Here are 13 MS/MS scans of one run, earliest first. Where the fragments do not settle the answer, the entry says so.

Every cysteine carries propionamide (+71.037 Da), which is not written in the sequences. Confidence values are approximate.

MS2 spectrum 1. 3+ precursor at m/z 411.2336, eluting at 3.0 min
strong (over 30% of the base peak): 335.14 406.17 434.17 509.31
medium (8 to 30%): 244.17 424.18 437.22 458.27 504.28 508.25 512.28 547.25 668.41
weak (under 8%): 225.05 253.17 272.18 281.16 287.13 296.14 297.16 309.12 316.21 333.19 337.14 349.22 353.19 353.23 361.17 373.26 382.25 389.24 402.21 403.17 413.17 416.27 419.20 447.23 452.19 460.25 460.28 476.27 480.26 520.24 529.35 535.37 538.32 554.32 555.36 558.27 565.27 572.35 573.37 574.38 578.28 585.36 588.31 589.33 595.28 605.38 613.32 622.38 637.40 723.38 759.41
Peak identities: nothing assigned
Putative peptide: not identified

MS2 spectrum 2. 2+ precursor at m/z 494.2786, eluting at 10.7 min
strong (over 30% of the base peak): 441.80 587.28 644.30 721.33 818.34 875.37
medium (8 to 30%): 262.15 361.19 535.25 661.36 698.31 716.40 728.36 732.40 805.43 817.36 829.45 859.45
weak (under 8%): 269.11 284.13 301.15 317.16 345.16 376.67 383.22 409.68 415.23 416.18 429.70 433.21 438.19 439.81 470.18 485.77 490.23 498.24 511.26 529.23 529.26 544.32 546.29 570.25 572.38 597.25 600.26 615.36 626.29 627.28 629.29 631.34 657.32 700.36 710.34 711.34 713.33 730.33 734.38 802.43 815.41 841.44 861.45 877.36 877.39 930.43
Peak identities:
572.38 → y5
802.43 → y7
859.45 → y8
301.15 → b3
416.18 → b4
529.26 → b5
657.32 → b6
728.36 → b7
841.44 → b8
511.26 → b5-H2O
710.34 → b7-H2O
700.36 → a7
485.77 → p-NH3^2+
Putative peptide: KGDDLQAIK (90%)
Bond coverage: 8 of 8

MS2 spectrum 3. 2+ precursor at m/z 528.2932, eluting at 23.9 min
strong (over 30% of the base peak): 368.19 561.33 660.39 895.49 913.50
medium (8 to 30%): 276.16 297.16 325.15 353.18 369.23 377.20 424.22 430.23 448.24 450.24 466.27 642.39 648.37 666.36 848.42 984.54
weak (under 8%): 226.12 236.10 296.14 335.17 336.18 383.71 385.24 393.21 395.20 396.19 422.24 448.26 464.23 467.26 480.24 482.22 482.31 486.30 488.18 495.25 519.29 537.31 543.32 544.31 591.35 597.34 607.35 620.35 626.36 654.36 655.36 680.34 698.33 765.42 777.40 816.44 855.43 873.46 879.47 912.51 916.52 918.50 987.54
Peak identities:
276.16 → y2
377.20 → y3
448.24 → y4
561.33 → y5
660.39 → y6
913.50 → y9
984.54 → y10
396.19 → b5
495.25 → b6
430.23 → y4-H2O
543.32 → y5-H2O
642.39 → y6-H2O
895.49 → y9-H2O
368.19 → a5
467.26 → a6
519.29 → p-H2O^2+
325.15 → internal-AN(-17.03)GV
353.18 → internal-N(-17.03)GVV
Putative peptide: AAN(-17.03)GVVLATEK (70%) / none of these (30%)

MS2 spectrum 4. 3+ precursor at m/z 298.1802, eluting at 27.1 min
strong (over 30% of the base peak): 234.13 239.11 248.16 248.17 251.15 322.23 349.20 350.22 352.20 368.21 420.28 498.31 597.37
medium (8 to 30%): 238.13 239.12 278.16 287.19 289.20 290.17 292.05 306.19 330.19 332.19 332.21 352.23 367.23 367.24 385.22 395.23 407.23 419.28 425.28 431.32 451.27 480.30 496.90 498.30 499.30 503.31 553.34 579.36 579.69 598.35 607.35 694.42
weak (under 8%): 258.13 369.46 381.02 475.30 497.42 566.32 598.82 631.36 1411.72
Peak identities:
248.16 → y2
385.22 → y3
498.31 → y4
597.37 → y5
694.42 → y6
395.23 → b4
480.30 → y4-H2O
579.36 → y5-H2O
367.24 → a4
352.20 → internal-IHT
451.27 → internal-VIHT
Putative peptide: PTPVIHTK (98%)
Bond coverage: 5 of 7 | Source protein: Creatine kinase U-type, mitochondrial (CKMT1A, P12532)

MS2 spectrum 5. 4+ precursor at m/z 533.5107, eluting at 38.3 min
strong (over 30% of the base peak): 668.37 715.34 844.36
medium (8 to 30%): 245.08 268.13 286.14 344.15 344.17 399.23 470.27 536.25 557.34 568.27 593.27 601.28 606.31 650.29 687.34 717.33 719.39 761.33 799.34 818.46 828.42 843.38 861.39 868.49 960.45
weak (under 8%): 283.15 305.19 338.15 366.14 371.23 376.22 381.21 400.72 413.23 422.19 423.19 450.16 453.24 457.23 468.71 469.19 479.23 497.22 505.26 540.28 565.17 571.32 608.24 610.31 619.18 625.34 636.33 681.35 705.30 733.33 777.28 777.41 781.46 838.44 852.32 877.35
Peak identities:
305.19 → y3
479.23 → y4
536.25 → y5
593.27 → y6
650.29 → y7
733.33 → y8
861.39 → y9
960.45 → y10
497.22 → b4
568.27 → b5
715.34 → b6
828.42 → b7
843.38 → y9-H2O
844.36 → y9-NH3
422.19 → y9-H2O^2+
687.34 → a6
457.23 → internal-LVDE
Putative peptide: KHGCAFLVDEVQT(-18.01)GGGCTGK (90%)
Bond coverage: 12 of 19 | Source protein: 4-aminobutyrate aminotransferase, mitochondrial (ABAT, P80404)

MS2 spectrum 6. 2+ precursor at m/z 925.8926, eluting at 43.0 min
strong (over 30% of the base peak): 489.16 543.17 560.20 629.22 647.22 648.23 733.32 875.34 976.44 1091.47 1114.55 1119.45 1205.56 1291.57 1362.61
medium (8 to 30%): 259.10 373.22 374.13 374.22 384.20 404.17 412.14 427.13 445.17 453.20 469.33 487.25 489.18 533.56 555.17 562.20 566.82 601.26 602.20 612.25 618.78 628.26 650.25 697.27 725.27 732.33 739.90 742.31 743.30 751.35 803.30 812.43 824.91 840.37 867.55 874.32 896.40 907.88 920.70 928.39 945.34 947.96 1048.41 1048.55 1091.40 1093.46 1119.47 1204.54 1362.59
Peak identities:
487.25 → y4
733.32 → y6
976.44 → y9
1091.47 → y10
1204.54 → y11
1291.57 → y12
1362.61 → y13
374.13 → b4
489.16 → b5
560.20 → b6
647.22 → b7
875.34 → b9
601.26 → y5-NH3
543.17 → b6-NH3
629.22 → b7-H2O
742.31 → b8-H2O
945.34 → b10-NH3
259.10 → internal-GSN
Putative peptide: N(+0.98)GSNDASLDSGVDMNEPK (60%) / NGSN(+0.98)DASLDSGVDMNEPK (30%)
The doubt is over which residue is modified.
Source protein: Protein FAM171A1 (FAM171A1, Q5VUB5)

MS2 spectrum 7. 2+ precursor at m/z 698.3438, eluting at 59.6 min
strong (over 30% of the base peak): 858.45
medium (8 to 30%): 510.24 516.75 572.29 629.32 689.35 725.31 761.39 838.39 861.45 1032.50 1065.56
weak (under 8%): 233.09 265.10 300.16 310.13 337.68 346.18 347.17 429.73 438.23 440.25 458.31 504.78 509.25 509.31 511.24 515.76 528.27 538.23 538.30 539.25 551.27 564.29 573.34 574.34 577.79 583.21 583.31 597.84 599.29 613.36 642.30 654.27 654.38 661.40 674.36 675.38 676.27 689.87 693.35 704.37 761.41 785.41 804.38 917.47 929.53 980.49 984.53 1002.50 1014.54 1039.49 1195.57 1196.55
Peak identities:
458.31 → y4
573.34 → y5
704.37 → y6
761.39 → y7
858.45 → y8
429.73 → y8^2+
1032.50 → y9
516.75 → y9^2+
1195.57 → y10
538.23 → b4
346.18 → b3-H2O
510.24 → a4
Putative peptide: LSYCPGMDVALR (99%)
Bond coverage: 7 of 11 | Source protein: Sodium/potassium-transporting ATPase subunit alpha-3 (ATP1A3, P13637)

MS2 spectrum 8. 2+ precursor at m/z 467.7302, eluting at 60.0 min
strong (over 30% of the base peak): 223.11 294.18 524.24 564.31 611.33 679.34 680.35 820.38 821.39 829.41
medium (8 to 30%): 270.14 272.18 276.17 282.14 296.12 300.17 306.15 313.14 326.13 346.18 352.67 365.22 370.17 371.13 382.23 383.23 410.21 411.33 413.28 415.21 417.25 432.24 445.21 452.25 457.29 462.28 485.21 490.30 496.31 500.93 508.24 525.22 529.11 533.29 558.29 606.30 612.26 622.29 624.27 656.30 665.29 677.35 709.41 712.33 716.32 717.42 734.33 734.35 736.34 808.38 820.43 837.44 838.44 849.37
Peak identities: nothing assigned
Putative peptide: unknown

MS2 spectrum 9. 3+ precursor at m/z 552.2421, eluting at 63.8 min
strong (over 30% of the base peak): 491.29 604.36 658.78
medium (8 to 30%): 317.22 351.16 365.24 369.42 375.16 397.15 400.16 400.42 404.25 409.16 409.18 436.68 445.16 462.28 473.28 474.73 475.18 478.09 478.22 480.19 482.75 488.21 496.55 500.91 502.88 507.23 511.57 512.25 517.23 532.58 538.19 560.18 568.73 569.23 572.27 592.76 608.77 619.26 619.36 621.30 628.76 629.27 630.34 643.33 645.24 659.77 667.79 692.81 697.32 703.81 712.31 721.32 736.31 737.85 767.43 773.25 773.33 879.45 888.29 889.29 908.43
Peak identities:
317.22 → y3
404.25 → y4
491.29 → y5
604.36 → y6
767.43 → y7
621.30 → b5
888.29 → b7
473.28 → y5-H2O
712.31 → y12-NH3^2+
475.18 → b4-H2O
Putative peptide: DVYDKVDYLSSLGK and an iron(III) ion in place of three protons (+52.911 Da), position not fixed by the fragments (40%) / none of these (60%)

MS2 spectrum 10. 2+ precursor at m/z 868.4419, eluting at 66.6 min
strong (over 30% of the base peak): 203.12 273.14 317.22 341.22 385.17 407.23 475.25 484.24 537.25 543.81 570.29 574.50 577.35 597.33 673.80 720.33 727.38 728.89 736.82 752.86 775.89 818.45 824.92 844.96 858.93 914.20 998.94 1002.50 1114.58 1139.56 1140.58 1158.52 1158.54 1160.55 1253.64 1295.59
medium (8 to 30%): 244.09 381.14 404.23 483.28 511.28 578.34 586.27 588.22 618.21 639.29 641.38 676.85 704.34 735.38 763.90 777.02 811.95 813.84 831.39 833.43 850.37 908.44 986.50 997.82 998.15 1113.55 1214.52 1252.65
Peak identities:
1002.50 → y8
1139.56 → y9
570.29 → y9^2+
1252.65 → y10
385.17 → b4
484.24 → b5
597.33 → b6
908.44 → b8
775.89 → y13-NH3^2+
1253.64 → y10 M+1
Putative peptide: APDTVIHCEGEPIKR (40%) / none of these (60%)

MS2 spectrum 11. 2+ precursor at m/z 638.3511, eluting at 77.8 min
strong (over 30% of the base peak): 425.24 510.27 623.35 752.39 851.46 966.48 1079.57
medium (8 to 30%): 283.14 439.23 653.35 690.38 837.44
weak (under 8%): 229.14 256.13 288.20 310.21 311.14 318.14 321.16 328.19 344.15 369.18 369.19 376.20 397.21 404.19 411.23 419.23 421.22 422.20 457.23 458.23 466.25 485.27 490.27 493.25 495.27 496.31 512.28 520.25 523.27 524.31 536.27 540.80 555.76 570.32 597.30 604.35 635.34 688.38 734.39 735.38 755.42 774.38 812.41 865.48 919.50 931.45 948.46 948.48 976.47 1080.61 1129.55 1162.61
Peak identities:
439.23 → y3
510.27 → y4
623.35 → y5
752.39 → y6
865.48 → y7
1162.61 → y10
411.23 → b4
524.31 → b5
653.35 → b6
321.16 → y2-NH3
421.22 → y3-H2O
422.20 → y3-NH3
493.25 → y4-NH3
734.39 → y6-H2O
635.34 → b6-H2O
496.31 → a5
Putative peptide: LS(-18.01)LDIEIATYR (50%) / LSLD(-18.01)IEIATYR (35%)
The doubt is over which residue is modified.
Source protein: Keratin, type II cytoskeletal 73 (KRT73, Q86Y46)

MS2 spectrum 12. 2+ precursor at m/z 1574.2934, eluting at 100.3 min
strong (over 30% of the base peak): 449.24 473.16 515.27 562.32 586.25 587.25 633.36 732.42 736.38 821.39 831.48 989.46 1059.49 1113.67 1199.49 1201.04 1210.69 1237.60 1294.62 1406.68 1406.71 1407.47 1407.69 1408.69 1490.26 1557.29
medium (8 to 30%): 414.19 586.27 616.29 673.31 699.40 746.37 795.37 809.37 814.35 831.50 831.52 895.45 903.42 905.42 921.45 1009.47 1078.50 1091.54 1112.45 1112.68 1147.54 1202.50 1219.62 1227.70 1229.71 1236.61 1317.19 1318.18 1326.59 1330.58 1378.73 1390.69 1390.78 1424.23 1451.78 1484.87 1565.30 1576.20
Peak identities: nothing assigned
Putative peptide: no confident match

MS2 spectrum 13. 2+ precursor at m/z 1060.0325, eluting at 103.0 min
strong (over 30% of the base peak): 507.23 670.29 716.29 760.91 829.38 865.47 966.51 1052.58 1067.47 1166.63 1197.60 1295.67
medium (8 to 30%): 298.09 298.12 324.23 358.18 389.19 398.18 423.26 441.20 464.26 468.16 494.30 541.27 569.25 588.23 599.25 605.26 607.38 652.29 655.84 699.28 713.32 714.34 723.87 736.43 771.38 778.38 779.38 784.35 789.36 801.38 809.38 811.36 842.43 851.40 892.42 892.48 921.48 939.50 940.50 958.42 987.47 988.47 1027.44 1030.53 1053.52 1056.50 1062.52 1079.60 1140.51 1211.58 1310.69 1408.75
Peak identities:
507.23 → y4
670.29 → y5
1067.47 → y8
713.32 → b7
939.50 → b9
1052.58 → b10
921.48 → b9-H2O
324.23 → internal-IIP
398.18 → internal-PWN
940.50 → b9 M+1
Putative peptide: EPVGVCGIIIPWNYPLM(+15.99)M (65%) / EPVGVCGIIIPWNYPLMM(+15.99) (15%) / EPVGVCGIIIPWNYP(+15.99)LMM (10%)
The doubt is over which residue is modified.
Source protein: Cytosolic 10-formyltetrahydrofolate dehydrogenase (ALDH1L1, O75891)

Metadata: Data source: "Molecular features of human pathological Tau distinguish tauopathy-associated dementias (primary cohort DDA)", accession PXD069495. The analysed material came from Homo sapiens. Experimental condition: material: cerebral cortex; clinical group: chronic traumatic encephalopathy; extract: sarkosyl-insoluble fraction. Digestion: trypsin. Run on timsTOF Pro.